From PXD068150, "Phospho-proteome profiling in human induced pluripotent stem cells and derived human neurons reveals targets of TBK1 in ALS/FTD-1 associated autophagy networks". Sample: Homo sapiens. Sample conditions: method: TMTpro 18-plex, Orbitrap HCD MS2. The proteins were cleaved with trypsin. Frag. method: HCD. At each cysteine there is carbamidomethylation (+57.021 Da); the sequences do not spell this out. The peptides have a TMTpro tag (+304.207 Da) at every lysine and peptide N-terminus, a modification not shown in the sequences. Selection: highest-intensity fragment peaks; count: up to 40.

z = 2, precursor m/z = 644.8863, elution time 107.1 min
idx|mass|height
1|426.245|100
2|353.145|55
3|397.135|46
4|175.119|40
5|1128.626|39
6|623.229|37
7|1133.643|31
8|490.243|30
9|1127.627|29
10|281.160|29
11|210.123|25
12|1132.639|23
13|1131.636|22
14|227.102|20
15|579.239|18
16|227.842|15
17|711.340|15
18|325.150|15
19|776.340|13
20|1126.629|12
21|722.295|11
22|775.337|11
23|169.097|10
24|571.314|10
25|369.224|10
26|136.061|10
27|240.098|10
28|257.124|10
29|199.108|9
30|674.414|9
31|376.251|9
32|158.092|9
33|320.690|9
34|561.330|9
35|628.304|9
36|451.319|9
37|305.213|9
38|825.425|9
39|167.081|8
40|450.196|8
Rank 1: AQGIAQGAIR (90%)
Modifications: only the fixed ones | Molecular formula: C49[13C]7H98N16[15N]2O16 | Theoretical neutral mass: 1287.7584 Da | Backbone bonds with an ion: 4 of 9 | Source protein: Laminin subunit beta-2 (LAMB2, P55268) | Protein's organism: Homo sapiens | Residues the ladder does not order: Q2-G3, A5-I9
Interpreted peaks: 158.092 (y1-NH3), 175.119 (y1), 305.213 (whole tag), 376.251 (b1), 561.330 (b3), 674.414 (b4)